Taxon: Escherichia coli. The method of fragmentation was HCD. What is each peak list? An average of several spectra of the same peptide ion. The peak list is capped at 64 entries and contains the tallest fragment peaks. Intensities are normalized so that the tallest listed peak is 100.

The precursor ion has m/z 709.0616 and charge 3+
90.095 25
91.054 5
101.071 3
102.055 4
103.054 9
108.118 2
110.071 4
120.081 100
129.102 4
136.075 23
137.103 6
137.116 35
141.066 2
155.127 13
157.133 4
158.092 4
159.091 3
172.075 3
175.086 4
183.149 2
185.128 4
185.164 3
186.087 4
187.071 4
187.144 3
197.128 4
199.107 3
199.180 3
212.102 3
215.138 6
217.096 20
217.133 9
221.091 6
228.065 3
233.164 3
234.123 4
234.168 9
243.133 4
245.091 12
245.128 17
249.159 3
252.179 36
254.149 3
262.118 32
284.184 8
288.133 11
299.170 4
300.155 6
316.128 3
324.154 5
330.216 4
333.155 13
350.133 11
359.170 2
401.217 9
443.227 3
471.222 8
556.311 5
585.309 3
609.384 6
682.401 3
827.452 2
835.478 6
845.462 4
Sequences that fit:
- FNALYGEIFK[Label:13C(6)15N(2)]VPEPFIPK[Label:13C(6)15N(2)]: 90%
Molecular formula: C93[13C]12H153N17[15N]4O25; Share of listed intensity explained: 71%; Backbone bonds with an ion: 6 of 17; Source protein: Tryptophan--tRNA ligase (trpS, P00954); Residues: 164-181; Taxon: Escherichia coli
Assigned peaks: 155.127 y1 | 252.179 y2 | 609.384 y5 | 835.478 y7 | 262.118 b2 | 333.155 b3 | 137.116 y1-H2O | 234.168 y2-H2O | 245.091 b2-NH3 | 316.128 b3-NH3 | 234.123 a2 | 157.133 internal AL-CO | 158.092 internal NA-CO | 185.128 internal AL | 186.087 internal NA | 187.071 internal GE | 197.128 internal VP | 215.138 internal EI-CO | 217.133 internal PF-CO | 221.091 internal YG | 243.133 internal EI | 245.128 internal PF | 284.184 internal FK[Label:13C(6)15N(2)] | 299.170 internal NAL | 300.155 internal GEI | 324.154 internal PEP | 350.133 internal YGE | 471.222 internal PEPF | 102.055 imm E | 120.081 imm F | 136.075 imm Y